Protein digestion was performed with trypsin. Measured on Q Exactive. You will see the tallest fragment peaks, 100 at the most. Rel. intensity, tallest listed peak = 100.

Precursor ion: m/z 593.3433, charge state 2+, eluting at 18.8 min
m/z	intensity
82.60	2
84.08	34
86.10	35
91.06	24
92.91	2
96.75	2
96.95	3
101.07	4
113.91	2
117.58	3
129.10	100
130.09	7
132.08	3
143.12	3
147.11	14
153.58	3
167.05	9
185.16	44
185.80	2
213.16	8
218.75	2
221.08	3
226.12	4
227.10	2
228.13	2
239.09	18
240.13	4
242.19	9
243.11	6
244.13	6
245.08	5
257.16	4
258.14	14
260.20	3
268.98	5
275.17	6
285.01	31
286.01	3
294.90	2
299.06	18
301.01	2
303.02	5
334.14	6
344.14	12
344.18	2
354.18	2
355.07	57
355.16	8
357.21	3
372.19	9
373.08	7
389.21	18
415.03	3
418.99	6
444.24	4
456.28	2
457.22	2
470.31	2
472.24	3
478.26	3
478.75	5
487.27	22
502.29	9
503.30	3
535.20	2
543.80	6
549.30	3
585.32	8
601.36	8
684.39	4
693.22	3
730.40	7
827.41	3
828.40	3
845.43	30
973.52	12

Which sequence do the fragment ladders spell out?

The neutral mass calculated from the precursor m/z 593.3433 and charge 2+ is 1184.672 Da.

The y series goes from the C-terminus, and its starting value is water plus a proton (19.018):
y1 147.11: +128.09 = K
y2 275.17: +128.06 = Q
y3 389.21: +114.04 = N
y4 502.29: +113.08 = L/I
y5 601.36: +99.07 = V
y6 730.40: +129.04 = E
y7 845.43: +115.03 = D
y8 973.52: +128.09 = K
MH+ minus the last y ion: 212.16 = a gap that fits L/I + V (order open)

b ladder, starting at 1.007 for a proton, read from the N-terminus:
b2 213.16: +212.15 = a gap that fits L/I + V (order open)
b4 456.28: +243.12 = a gap that fits D + K, or G + W, or R + S (order open)
b5 585.32: +129.04 = E
b6 684.39: +99.07 = V

These singly charged ions give only part of the sequence: [gap 212.15]KDEVLNQK. Leu and Ile weigh the same, so both are written L.

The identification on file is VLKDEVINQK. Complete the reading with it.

The gap of 212.15 is VL, calculated 212.152.
Whole peptide: calculated 1184.676 Da, measured 1184.672.

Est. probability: 0.99
Fragment ions: 84.08 is imm(K-NH3); 86.10 is imm(L/I); 101.07 is imm(Q); 129.10 is y1-H2O+; 130.09 is y1-NH3+; 147.11 is y1+; 185.16 is a2+; 213.16 is b2+; 257.16 is y2-H2O+; 258.14 is y2-NH3+; 275.17 is y2+; 344.14 is internal DEV; 357.21 is internal LKD; 372.19 is y3-NH3+; 389.21 is y3+; 456.28 is b4+; 457.22 is internal DEVI; 472.24 is internal KDEV; 478.26 is y8-H2O++; 478.75 is y8-NH3++; 487.27 is y8++; 502.29 is y4+; 543.80 is y9++; 585.32 is b5+; 601.36 is y5+; 684.39 is b6+; 730.40 is y6+; 827.41 is y7-H2O+; 828.40 is y7-NH3+; 845.43 is y7+; 973.52 is y8+